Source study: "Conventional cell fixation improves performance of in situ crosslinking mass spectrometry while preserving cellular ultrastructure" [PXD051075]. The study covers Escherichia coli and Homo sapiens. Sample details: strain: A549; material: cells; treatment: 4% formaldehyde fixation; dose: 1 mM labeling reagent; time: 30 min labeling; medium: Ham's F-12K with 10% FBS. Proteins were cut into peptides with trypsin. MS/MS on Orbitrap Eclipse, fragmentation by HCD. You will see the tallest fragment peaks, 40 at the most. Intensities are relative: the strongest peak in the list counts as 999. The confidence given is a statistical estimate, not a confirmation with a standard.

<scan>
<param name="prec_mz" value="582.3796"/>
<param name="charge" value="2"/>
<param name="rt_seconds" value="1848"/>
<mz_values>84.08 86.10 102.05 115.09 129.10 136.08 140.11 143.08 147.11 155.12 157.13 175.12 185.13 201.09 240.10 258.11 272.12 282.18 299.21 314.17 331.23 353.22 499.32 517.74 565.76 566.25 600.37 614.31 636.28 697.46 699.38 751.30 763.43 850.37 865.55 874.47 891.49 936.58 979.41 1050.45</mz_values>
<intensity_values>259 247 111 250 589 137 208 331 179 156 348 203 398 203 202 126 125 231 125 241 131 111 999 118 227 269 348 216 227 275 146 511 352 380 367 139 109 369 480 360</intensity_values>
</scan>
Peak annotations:
y1 147.11
y2 331.23
y6 697.46
y8 865.55
y9 936.58
b3 299.21
y1-H2O 129.10
b3-NH3 282.18
imm K-NH3 84.08
Proposed peptide: KVAPAPAVVK[Propionyl]K 80%; alternatively KVAPAPAVVKK[Propionyl] 10%
Protein match: Large ribosomal subunit protein eL8 (RPL7A, P62424)
Protein positions: 11-21
Protein's organism: Homo sapiens